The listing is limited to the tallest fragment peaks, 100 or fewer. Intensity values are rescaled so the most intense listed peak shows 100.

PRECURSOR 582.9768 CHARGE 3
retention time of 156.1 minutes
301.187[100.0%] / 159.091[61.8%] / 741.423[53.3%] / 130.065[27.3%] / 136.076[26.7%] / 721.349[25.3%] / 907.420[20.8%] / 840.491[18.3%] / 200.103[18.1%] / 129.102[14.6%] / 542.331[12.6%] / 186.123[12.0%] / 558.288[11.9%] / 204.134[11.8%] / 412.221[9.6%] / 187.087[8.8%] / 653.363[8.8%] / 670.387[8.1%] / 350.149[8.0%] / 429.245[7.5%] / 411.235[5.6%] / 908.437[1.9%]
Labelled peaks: y3 301.19, W immonium 159.09, y7 741.42, Y immonium 136.08, b7 721.35, b8 907.42, y8 840.49, internal-AQ 200.10, y1-H2O 129.10, y5 542.33, b2 186.12, b6 558.29, y2 204.13, b5-NH3 412.22, y6-NH3 653.36, y6 670.39, internal-YW 350.15, b5 429.25, b5-H2O 411.24
Best hit: GKGSVEYWVAQIQPGK (confidence 99%)
Modified residues: none
Theoretical neutral mass: 1745.9101 Da
Mass error: -0.9 ppm
Intensity explained: 92%
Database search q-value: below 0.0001
Taxon: Pseudomonas putida
Stretches of unproven order: G1-K2, G3-V5, I12-Q13, G15-K16

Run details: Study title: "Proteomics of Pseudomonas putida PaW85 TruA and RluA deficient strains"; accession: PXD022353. The sample was taken from Pseudomonas putida KT2440. Digest: trypsin. Acquisition instrument: LTQ Orbitrap XL.